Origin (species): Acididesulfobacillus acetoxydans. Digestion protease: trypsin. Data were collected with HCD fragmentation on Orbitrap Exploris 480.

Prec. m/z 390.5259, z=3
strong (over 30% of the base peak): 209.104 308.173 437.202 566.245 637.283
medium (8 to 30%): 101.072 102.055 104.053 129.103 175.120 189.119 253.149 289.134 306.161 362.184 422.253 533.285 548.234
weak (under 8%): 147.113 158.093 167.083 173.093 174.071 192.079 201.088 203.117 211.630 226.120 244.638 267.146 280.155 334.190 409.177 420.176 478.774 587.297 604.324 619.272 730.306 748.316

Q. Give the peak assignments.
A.
101.072 → imm(Q)
102.055 → imm(E)
104.053 → imm(M)
158.093 → y1-NH3
173.093 → int. AE-CO
175.120 → y1
201.088 → int. AE
203.117 → b4 2+
209.104 → b2
226.120 → int. PQ
267.146 → b5 2+
289.134 → y2-NH3
306.161 → y2
308.173 → b3
334.190 → int. HVP
420.176 → y3-NH3
437.202 → y3
533.285 → b5
548.234 → y4-H2O
566.245 → y4
587.297 → b6-NH3
604.324 → b6
619.272 → y5-H2O
637.283 → y5
748.316 → y6-NH3

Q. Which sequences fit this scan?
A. AHVPQAEMMR - confident, 99%